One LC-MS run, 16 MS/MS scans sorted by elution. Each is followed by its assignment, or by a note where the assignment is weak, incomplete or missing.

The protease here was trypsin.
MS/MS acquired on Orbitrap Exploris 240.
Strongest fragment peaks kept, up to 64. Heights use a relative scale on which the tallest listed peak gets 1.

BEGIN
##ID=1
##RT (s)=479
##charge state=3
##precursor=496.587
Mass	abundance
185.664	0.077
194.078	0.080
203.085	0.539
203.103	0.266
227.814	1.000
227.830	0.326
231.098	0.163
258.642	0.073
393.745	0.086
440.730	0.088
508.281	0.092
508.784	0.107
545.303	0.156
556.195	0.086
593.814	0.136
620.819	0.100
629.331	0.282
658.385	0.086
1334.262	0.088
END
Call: TEAGNGGDKLEAVAR
Chance of being right: 0.90
Runners-up: n/a
Elemental formula: C60H102N20O24
Residues the ladder does not order: T1-E2, G4-N5, G6-D8, E11-R15
Matched peaks:
- y13++, 629.33
- a2, 203.10
- b2, 231.10
- y5, 545.30
- y12++, 593.81
- y10++ M+1, 508.78
- y13-NH3++, 620.82
- y10++, 508.28
- y6, 658.39
- y7++, 393.75

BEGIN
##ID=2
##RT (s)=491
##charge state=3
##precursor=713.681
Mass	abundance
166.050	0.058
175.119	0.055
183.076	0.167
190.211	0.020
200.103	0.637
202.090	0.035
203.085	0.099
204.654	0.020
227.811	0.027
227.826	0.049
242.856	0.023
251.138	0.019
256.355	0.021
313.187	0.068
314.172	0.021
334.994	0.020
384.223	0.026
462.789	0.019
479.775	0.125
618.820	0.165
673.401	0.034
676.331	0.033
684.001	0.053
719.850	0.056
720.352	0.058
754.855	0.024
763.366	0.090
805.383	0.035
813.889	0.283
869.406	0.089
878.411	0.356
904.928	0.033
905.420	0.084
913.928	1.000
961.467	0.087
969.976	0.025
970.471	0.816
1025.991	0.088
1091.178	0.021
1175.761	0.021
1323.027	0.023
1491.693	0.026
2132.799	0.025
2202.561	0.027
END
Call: AQIAETSSDYDREKLQER
Chance of being right: 0.99
Runners-up: n/a
Elemental formula: C88H143N27O35
From protein: Chaperonin GroEL (groL, A0A6C7ULF4)
Species: Campylobacter jejuni
Residues the ladder does not order: A1-Q2, Y10-D11, R12-E13, K14-E17
Matched peaks:
- y15++, 913.93
- y16++, 970.47
- b2, 200.10
- y14++, 878.41
- y13++, 813.89
- b2-NH3, 183.08
- y9++, 618.82
- y7++, 479.78
- y12++, 763.37
- y14-H2O++, 869.41
- y17-NH3++, 1025.99
- y16-H2O++, 961.47
- y15-NH3++, 905.42
- b3, 313.19
- y11++ M+1, 720.35
- y11++, 719.85
- y1, 175.12
- y13-NH3++, 805.38
- y5, 673.40
- y10++, 676.33
- y15-H2O++, 904.93
- b4, 384.22
- y12-NH3++, 754.86
- int. IAE, 314.17

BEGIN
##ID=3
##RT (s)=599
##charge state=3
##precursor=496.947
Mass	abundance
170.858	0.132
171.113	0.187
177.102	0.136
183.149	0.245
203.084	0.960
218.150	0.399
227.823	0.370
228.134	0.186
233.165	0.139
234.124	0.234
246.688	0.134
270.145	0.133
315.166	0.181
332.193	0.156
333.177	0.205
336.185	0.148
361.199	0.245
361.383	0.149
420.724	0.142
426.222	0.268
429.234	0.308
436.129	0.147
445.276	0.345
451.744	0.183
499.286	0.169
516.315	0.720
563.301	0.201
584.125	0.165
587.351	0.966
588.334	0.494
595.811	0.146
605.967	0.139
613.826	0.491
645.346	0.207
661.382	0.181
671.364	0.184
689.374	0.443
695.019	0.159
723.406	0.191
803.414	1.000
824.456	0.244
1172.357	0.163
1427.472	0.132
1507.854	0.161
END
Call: GFRINTNVAALNAK
Chance of being right: 0.99
Runners-up: n/a
Elemental formula: C65H109N21O19
Residues the ladder does not order: G1-R3, I4-T6, A13-K14
Matched peaks:
- b7, 803.41
- y6, 587.35
- y5, 516.32
- b6, 689.37
- y2, 218.15
- y4, 445.28
- b3, 361.20
- int. VA, 171.11
- int. IN, 228.13
- b6-H2O, 671.36
- b8++, 451.74
- y3-NH3, 315.17
- a6, 661.38
- y5-NH3, 499.29
- y3, 332.19
- b6-H2O++, 336.19
- a2, 177.10

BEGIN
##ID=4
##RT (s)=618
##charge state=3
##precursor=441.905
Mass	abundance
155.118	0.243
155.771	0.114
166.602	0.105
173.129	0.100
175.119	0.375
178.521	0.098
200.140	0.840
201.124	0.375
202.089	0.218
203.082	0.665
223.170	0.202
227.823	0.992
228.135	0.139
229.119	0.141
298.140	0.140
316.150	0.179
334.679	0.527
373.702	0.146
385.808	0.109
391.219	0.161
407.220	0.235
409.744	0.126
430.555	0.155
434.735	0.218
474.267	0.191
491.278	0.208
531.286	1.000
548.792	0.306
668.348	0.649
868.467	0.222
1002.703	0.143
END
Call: NIDLSLHGAIDR
Chance of being right: 0.99
Runners-up: n/a
Elemental formula: C56H94N18O19
Residues the ladder does not order: N1-I2, A9-D11
Matched peaks:
- y5, 531.29
- a2, 200.14
- y6, 668.35
- y6++, 334.68
- y1, 175.12
- int. LS, 201.12
- y10++, 548.79
- y8, 868.47
- y8++, 434.74
- y9++, 491.28
- y4, 474.27
- int. DLS, 316.15
- y7++, 391.22
- int. ID, 229.12
- int. DLS-H2O, 298.14
- b2, 228.14
- int. LS-CO, 173.13

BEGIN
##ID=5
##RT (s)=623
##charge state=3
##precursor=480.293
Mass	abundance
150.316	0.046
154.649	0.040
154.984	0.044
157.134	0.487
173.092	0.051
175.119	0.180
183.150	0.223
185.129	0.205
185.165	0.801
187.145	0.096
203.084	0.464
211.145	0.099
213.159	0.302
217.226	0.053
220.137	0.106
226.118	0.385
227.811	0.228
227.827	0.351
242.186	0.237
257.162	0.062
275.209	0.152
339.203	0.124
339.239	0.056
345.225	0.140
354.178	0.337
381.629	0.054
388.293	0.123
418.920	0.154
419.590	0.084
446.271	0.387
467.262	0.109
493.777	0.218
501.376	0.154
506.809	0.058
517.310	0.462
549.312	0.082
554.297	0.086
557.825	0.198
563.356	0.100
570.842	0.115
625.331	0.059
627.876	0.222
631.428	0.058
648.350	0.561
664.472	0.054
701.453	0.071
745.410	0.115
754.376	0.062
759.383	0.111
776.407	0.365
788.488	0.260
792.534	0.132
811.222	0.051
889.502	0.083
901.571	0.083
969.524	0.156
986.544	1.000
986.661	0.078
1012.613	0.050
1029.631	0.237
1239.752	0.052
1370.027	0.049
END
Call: LAPQQISAEILKK
Chance of being right: 0.99
Runners-up: n/a
Elemental formula: C65H115N17O19
Residues the ladder does not order: L1-A2, P3-Q4, A8-E9
Matched peaks:
- a2, 157.13
- y7, 788.49
- y9, 1029.63
- y11++, 627.88
- b2, 185.13
- y11+++, 418.92
- y4, 501.38
- y2, 275.21
- y3, 388.29
- y8, 901.57
- y6, 701.45
- y9-NH3++, 506.81
- y9-NH3, 1012.61

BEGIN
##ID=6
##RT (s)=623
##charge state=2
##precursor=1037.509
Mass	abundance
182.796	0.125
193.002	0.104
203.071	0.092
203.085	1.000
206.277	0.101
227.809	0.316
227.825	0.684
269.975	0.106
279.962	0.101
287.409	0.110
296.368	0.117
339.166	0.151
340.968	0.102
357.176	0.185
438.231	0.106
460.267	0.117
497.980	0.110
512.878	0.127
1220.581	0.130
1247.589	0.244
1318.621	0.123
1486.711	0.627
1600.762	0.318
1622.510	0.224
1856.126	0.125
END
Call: SVTSVNPAATSTNEYYLTR
Chance of being right: 0.60
Runners-up: n/a
Matched peaks:
- y13, 1486.71
- y14, 1600.76
- y10, 1247.59
- b4-H2O, 357.18
- y11, 1318.62

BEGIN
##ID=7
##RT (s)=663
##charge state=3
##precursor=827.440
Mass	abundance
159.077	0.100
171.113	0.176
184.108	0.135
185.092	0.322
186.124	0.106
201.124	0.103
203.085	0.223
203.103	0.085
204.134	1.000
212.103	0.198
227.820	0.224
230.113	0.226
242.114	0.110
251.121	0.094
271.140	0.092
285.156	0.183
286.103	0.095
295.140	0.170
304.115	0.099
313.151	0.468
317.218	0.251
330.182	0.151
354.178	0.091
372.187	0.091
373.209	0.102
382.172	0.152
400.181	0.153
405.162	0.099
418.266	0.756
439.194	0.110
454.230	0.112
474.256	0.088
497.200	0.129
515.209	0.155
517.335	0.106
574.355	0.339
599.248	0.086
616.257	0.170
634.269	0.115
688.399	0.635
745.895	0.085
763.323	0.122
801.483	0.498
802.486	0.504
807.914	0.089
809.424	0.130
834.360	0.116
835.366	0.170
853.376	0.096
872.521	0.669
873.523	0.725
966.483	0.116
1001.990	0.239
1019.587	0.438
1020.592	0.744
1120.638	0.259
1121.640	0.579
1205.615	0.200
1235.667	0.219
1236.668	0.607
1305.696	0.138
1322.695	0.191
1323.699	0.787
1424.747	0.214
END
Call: AVESYLITNGVKPNQLEAVSYGK
Chance of being right: 0.60
Runners-up: n/a
Matched peaks:
- y2, 204.13
- y11, 1205.62
- b2, 171.11
- y4, 454.23
- y2-H2O, 186.12
Probably mixed in: AGTTSDTFAINGVTIGK, 2+, precursor 826.93. Ions: b3 230.11, y3 317.22, y4 418.27, y5 517.34, y6 574.36, b7 634.27, y7 688.40, y8 801.48, y9 872.52, y10 1019.59, y11 1120.64, y12 1235.67, y13 1322.70

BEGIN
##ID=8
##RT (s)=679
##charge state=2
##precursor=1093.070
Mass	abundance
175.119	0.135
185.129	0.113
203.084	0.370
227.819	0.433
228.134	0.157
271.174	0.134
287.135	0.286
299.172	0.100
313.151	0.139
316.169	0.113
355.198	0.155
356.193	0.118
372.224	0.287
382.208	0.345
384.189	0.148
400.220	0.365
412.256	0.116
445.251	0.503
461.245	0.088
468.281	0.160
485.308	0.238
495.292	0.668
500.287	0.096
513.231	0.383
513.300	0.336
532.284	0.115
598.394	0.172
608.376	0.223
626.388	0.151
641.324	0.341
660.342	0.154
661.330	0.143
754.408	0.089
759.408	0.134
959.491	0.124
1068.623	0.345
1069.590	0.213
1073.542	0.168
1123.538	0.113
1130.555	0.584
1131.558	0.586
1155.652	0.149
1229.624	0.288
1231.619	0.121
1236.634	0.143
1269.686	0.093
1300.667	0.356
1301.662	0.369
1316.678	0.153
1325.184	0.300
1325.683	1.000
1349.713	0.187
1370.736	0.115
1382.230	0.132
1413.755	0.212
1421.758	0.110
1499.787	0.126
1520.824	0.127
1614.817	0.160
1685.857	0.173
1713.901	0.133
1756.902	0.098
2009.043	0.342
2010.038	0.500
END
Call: AIMLAADETNSPVIVQASAGAR
Chance of being right: 0.90
Runners-up: n/a
Elemental formula: C92H157N27O32S
Residues the ladder does not order: A1-I2, P12-I14, S18-A21
Matched peaks:
- y11, 1068.62
- y17, 1685.86
- y16, 1614.82
- y7, 660.34
- y12, 1155.65
- y1, 175.12
- y8, 759.41
- y15, 1499.79
- y14, 1370.74
- y6, 532.28
- b2, 185.13
- b3, 316.17
- y18, 1756.90
- b5, 500.29
- y13, 1269.69
- y5, 461.25

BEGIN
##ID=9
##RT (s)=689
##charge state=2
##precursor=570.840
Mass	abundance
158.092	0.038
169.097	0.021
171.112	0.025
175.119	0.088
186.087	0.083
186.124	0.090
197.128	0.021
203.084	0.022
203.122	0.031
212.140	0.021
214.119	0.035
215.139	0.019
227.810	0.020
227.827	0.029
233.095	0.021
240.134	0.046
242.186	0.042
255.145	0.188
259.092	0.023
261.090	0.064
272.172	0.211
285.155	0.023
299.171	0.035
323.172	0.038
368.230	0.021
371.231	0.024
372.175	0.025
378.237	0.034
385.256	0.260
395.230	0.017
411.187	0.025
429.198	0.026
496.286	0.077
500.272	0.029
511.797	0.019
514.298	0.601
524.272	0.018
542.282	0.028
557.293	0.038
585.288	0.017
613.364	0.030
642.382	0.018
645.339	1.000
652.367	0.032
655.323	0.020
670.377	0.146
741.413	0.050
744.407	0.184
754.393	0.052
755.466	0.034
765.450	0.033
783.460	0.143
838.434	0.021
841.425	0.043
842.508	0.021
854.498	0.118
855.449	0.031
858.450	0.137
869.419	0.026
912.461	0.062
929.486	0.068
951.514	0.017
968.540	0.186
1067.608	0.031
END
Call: NALLENVVLR
Chance of being right: 0.90
Runners-up: n/a
Elemental formula: C50H89N15O15
From protein: Phosphoenolpyruvate carboxykinase (ATP) (pckA, Q9PP01)
Species: Campylobacter jejuni
Residues the ladder does not order: N1-A2, L4-L9
Matched peaks:
- y1, 175.12
- b2, 186.09
- a2, 158.09
- b3, 299.17
- y7, 842.51
- b5-NH3, 524.27
- b4-NH3, 395.23
Probably mixed in: LKEELGLANVMEIPR, 3+, precursor 571.32. Ions: b2 242.19, y2 272.17, b3 371.23, y3 385.26, b4 500.27, y4 514.30, y5 645.34, b6 670.38, y6 744.41, b7 783.46, b8 854.50, y7 858.45, y8 929.49, b9 968.54, b10 1067.61

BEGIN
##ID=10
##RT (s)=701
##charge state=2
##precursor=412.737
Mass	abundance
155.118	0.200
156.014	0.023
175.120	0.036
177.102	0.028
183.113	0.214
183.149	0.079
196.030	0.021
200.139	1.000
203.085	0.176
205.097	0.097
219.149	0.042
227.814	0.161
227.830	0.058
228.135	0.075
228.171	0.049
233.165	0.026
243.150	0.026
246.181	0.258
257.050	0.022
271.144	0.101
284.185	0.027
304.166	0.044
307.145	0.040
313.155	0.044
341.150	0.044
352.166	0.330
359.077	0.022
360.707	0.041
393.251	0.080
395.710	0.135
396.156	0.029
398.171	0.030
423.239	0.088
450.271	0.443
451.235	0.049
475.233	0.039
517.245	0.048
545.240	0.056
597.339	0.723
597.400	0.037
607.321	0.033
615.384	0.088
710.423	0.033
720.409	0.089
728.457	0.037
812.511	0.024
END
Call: NIFGFVK
Chance of being right: 0.99
Runners-up: n/a
Elemental formula: C41H61N9O9
Residues the ladder does not order: V6-K7
Matched peaks:
- a2, 200.14
- y5, 597.34
- y4, 450.27
- int. FGF, 352.17
- y2, 246.18
- int. FG, 205.10
- y3, 393.25
- b2, 228.14
- int. FGFV, 451.24
- y2-H2O, 228.17
- int. GFV, 304.17
- y6, 710.42
- int. FG-CO, 177.10

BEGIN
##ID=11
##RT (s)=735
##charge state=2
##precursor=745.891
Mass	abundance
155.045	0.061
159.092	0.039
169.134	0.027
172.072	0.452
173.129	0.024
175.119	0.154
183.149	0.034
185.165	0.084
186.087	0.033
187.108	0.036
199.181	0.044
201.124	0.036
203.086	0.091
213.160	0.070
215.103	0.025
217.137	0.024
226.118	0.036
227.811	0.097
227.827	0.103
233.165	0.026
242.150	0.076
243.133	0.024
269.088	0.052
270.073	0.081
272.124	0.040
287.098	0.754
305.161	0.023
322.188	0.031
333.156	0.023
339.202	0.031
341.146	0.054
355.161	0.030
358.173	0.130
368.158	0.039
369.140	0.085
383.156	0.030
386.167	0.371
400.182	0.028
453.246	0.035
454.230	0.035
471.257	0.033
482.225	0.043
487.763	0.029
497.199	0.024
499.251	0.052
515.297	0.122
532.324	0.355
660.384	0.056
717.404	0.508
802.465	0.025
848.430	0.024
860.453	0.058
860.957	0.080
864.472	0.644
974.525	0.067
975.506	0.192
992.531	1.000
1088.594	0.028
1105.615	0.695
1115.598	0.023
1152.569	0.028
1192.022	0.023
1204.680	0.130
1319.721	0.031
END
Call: NGDVIQFGQPLFR
Chance of being right: 0.99
Runners-up: n/a
Elemental formula: C68H103N19O19
Residues the ladder does not order: N1-G2, P10-L11
Matched peaks:
- y8, 992.53
- b3, 287.10
- y9, 1105.62
- y7, 864.47
- y6, 717.40
- b2, 172.07
- b4, 386.17
- y4, 532.32
- y8-NH3, 975.51
- y1, 175.12
- y10, 1204.68
- a4, 358.17
- y4-NH3, 515.30
- b4-NH3, 369.14
- int. VI-CO, 185.17
- b3-NH3, 270.07
- int. IQ, 242.15
- int. VI, 213.16
- b2-NH3, 155.05
- y5, 660.38
- b3-H2O, 269.09
- b5, 499.25
- b5-NH3, 482.23
- int. GDV, 272.12
- b4-H2O, 368.16
- int. DV-CO, 187.11
- int. QP, 226.12
- int. GQ, 186.09
- a5, 471.26
- int. QPL, 339.20
- y11, 1319.72
- y2, 322.19
- b11-NH3, 1152.57
- y9-NH3, 1088.59
- int. DV, 215.10
- y2-NH3, 305.16
- int. QFG, 333.16

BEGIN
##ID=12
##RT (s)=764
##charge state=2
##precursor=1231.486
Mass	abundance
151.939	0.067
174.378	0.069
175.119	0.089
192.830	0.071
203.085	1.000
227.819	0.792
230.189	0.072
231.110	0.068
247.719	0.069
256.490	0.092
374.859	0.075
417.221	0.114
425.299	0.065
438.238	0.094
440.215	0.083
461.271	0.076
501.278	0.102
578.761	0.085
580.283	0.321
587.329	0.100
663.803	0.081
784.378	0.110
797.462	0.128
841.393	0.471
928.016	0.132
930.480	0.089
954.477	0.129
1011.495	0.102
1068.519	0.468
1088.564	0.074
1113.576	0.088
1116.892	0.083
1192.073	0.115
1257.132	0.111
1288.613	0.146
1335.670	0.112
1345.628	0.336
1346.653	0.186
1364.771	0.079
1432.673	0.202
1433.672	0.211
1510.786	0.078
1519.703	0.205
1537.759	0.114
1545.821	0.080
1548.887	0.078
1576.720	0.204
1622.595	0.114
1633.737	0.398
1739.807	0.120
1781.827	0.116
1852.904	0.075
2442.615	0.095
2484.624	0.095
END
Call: no reliable match

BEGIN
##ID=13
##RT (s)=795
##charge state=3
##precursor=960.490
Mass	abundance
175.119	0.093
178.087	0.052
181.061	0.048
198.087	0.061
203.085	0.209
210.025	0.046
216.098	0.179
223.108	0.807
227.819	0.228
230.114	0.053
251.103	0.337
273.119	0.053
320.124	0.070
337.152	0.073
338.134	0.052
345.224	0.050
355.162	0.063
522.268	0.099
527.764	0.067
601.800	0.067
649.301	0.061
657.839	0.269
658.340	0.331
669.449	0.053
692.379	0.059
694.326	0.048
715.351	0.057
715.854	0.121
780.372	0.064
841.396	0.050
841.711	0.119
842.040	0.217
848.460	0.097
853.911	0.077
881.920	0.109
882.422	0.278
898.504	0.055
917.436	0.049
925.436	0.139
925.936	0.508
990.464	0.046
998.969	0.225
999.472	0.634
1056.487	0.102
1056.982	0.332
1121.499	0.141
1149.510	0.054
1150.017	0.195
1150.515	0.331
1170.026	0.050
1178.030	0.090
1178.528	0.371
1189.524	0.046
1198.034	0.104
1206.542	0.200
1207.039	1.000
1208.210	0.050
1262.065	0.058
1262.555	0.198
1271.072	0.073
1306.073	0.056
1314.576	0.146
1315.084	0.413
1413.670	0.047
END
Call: SYAGSQIGELGNAAIDLGSQVGVGLPYSR
Chance of being right: 0.60
Runners-up: n/a
Matched peaks:
- a2, 223.11
- b2, 251.10
- y4, 522.27
- y8, 848.46
- y1, 175.12
- y6, 692.38

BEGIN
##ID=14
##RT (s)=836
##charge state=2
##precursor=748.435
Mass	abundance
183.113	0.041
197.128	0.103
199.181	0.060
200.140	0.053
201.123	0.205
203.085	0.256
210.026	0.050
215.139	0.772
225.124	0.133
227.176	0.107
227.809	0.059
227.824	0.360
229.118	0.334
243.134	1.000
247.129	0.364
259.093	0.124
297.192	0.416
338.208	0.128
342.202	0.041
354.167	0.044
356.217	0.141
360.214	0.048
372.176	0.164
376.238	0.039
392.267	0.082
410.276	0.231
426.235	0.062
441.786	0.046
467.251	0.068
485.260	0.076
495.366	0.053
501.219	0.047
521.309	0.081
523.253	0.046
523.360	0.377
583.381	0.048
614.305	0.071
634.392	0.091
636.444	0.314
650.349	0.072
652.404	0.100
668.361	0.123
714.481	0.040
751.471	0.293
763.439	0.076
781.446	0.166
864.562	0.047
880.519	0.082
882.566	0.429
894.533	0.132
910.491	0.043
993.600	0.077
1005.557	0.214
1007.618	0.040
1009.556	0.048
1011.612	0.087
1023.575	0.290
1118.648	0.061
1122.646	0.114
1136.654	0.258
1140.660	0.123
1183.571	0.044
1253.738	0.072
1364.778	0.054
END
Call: ELLEEPAKLILDL
Chance of being right: 0.99
Runners-up: n/a
Elemental formula: C69H118N14O22
Residues the ladder does not order: E1-L2, P6-A7
Matched peaks:
- b2, 243.13
- a2, 215.14
- y8, 882.57
- int. PAK, 297.19
- int. PAKLI, 523.36
- y2, 247.13
- y2-H2O, 229.12
- int. PAKLIL, 636.44
- b9, 1023.58
- b10, 1136.65
- int. PAKL, 410.28
- b9-H2O, 1005.56
- int. LEE, 372.18
- b3, 356.22
- b2-H2O, 225.12
- b3-H2O, 338.21
- int. EE, 259.09
- y10, 1140.66
- y10-H2O, 1122.65
- int. LL, 227.18
- y9, 1011.61
- y9-H2O, 993.60
- b4, 485.26
- y11, 1253.74
- b5, 614.31
- b4-H2O, 467.25
- int. EPAK, 426.24
- b10-H2O, 1118.65
- int. LL-CO, 199.18
- b12, 1364.78
- int. AK, 200.14
- y3, 360.21
- y8-H2O, 864.56
- y8++, 441.79
- int. LEE-H2O, 354.17
- b8, 910.49
- y3-H2O, 342.20
- y6, 714.48

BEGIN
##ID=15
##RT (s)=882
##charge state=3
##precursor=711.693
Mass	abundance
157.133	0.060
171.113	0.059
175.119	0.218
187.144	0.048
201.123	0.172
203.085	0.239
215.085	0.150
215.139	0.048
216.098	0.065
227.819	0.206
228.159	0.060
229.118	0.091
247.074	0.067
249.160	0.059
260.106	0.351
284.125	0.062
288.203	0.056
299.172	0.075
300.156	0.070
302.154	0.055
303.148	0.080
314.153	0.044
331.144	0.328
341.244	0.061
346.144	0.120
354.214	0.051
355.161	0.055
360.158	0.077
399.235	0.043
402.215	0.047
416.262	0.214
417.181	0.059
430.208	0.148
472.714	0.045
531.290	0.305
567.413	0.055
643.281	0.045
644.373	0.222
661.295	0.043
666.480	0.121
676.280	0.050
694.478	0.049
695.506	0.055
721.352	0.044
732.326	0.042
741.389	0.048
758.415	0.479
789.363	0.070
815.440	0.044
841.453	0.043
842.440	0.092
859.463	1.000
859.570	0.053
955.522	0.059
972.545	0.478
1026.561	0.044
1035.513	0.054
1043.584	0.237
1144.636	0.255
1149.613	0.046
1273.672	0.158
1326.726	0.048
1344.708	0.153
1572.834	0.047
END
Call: GAMAVMDIAETAITNLDQIR
Chance of being right: 0.99
Runners-up: n/a
Elemental formula: C89H153N25O31S2
Residues the ladder does not order: G1-M3
Matched peaks:
- y7, 859.46
- y6, 758.42
- y8, 972.55
- b3, 260.11
- b4, 331.14
- y4, 531.29
- y10, 1144.64
- int. AM, 203.09
- y9, 1043.58
- y5, 644.37
- y1, 175.12
- y3, 416.26
- int. DI-CO, 201.12
- y11, 1273.67
- y12, 1344.71
- b5, 430.21
- int. VMD, 346.14
- y7-NH3, 842.44
- int. DI, 229.12
- a4, 303.15
- int. MDI, 360.16
- b8, 789.36
- int. DIA, 300.16
- int. MD, 247.07
- int. TN, 216.10
- int. AV, 171.11
- y8-NH3, 955.52
- int. AVMD, 417.18
- y2, 288.20
- int. MAV, 302.15
- b7, 676.28
- int. IT, 215.14
- int. IT-CO, 187.14
- y6-NH3, 741.39
- a5, 402.22
- y14, 1572.83
- y9-NH3, 1026.56
- y3-NH3, 399.24
- y7-H2O, 841.45

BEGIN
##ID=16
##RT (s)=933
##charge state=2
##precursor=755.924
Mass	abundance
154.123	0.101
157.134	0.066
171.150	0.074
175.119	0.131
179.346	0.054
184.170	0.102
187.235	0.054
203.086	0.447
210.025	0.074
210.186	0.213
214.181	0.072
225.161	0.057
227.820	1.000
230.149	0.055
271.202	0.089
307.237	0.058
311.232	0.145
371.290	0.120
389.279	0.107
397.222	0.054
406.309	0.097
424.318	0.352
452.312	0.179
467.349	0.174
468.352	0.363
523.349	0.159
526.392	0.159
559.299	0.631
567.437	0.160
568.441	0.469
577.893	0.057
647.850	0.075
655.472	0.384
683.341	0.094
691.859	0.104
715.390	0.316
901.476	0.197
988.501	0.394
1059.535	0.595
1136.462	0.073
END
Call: unidentified